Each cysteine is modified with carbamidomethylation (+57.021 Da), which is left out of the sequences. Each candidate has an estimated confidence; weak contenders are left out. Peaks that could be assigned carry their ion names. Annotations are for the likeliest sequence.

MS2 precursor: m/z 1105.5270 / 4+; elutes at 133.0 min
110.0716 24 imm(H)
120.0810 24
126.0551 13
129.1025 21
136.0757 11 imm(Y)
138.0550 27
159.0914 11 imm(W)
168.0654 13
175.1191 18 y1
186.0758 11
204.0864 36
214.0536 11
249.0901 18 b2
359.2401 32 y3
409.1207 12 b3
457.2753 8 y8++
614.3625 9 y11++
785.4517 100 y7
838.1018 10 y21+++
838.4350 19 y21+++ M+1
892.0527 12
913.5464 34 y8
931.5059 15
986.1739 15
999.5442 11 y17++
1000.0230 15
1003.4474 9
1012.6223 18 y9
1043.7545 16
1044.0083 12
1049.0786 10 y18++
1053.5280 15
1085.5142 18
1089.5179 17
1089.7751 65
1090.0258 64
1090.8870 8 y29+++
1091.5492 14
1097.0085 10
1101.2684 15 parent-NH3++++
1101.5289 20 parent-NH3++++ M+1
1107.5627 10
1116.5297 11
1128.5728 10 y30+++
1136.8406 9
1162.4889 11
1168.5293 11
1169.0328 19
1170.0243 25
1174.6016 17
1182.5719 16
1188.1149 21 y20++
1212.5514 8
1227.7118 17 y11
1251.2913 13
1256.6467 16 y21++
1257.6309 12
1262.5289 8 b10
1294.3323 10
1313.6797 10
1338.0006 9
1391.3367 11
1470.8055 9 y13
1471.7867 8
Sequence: TM(ox)CMETEHILSDGSSVLHYDVHNLYGWSQVKPTLDALR
Confidence: 90%
Other possibilities: none
Modifications: oxidation on M2
Molecular formula: C192H296N52O62S3
Monoisotopic mass: 4418.0770 Da
Precursor error: +0.4 ppm
Share of listed intensity explained: 41%
Organism: Mus musculus
Precursor neutral mass: 4418.079 Da
Stretches of unproven order: T1-M2, M4-H8, S11-L17, Y19-D20, H22-Y25, G26-W27, S28-Q29, P32-D35, A36-L37

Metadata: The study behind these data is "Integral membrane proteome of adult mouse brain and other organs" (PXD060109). The biological source of the sample is Mus musculus. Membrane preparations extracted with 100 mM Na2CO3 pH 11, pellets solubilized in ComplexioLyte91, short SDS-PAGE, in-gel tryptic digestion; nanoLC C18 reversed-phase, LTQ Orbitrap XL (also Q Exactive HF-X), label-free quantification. Experimental condition: genotype: wild type; material: intestine; extract: integral membrane fraction (carbonate-extracted); time: adult. Digested with trypsin.